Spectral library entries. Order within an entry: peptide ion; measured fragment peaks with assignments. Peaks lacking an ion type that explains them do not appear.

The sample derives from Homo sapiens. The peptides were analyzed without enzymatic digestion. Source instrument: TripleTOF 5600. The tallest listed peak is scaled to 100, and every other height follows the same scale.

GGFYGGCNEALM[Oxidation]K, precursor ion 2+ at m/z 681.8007
120.080 33 Imm-F
262.115 16 b_3
294.151 11 y_2
407.236 6 y_3
425.181 5 b_4
478.284 8 y_4
721.365 11 y_6
817.386 7 y_8-CH4SO
874.423 42 y_9-CH4SO
881.383 30 y_8
885.338 5 b_9
938.419 100 y_9
1037.474 24 y_10-CH4SO
1069.443 5 b_11
1101.502 25 y_10
Reliability: 99%